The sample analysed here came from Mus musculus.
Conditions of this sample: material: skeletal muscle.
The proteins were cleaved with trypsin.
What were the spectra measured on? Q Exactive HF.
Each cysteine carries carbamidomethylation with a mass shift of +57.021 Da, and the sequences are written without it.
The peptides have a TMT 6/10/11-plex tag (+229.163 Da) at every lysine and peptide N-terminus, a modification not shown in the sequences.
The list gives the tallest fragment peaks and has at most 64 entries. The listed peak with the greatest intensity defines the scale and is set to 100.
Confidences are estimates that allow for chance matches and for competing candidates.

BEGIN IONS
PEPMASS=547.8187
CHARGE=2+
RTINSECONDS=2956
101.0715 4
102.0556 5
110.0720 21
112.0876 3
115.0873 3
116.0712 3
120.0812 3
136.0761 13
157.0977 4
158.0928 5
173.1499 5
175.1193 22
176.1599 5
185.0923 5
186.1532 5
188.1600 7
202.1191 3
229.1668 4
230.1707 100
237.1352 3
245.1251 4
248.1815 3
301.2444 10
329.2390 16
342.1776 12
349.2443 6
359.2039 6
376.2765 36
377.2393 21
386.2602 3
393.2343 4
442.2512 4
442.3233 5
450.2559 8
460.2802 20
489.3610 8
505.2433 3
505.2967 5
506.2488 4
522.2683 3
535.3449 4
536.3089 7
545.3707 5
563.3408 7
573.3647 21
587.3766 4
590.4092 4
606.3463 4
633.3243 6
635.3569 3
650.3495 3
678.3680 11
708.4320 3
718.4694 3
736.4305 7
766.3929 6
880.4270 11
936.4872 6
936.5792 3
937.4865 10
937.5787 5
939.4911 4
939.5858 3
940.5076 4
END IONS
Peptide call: VMLYPSR
Reliability: confident
PTMs: only the fixed ones | Calculated mass: 1093.6157 Da | Mass error: +6.5 ppm | Bond coverage: 5 of 6 | Taxon: Mus musculus
Assignments:
175.1193  y1
359.2039  y3
522.2683  y4
635.3569  y5
766.3929  y6
329.2390  b1
460.2802  b2
573.3647  b3
736.4305  b4
158.0928  y1-NH3
245.1251  y2-NH3
342.1776  y3-NH3
505.2433  y4-NH3
301.2444  a1
545.3707  a3
708.4320  a4
112.0876  R-NH3 immonium
136.0761  Y immonium
230.1707  whole tag
Further peaks fit a co-eluting peptide: YGLDSDLNCK (3+, m/z 548.29): y1 376.2765, b2 450.2559, y2 536.3089, b3 563.3408, y3 650.3495, b4 678.3680, b6 880.4270